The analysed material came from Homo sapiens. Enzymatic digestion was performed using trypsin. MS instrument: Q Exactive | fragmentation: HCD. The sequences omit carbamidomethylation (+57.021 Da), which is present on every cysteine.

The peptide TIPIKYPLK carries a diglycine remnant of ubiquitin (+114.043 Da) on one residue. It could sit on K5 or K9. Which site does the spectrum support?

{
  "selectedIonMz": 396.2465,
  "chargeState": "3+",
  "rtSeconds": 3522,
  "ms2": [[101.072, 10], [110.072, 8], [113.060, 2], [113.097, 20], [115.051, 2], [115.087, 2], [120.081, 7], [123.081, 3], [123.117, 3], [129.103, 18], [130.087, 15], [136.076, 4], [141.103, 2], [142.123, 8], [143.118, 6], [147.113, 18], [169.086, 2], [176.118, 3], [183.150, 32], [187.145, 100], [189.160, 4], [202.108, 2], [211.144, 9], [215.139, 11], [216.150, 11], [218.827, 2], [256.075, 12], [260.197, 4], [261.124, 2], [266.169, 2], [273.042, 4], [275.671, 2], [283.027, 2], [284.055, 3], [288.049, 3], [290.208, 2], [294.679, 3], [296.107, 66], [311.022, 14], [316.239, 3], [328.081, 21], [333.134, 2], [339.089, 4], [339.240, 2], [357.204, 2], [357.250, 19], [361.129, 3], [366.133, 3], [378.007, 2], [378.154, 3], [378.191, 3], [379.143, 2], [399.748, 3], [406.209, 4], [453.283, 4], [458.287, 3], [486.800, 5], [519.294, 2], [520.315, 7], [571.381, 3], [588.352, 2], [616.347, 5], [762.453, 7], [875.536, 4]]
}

The site is K5: TIPIK[+114.0429]YPLK. For y1 at 147.113, y3 at 357.250 and y4 at 520.315, K5 gives a match and placement on K9 gives none.

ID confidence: high, 99%
Fragment ions:
y1-H2O: 129.103
y1-NH3: 130.087
imm Y: 136.076
y1: 147.113
a2: 187.145
b2: 215.139
y2: 260.197
y3-H2O: 339.240
y3: 357.250
int PIK[+114.0429]: 453.283
y7++: 486.800
int IK[+114.0429]Y: 519.294
y4: 520.315
int PIK[+114.0429]Y: 616.347
y5: 762.453
y6: 875.536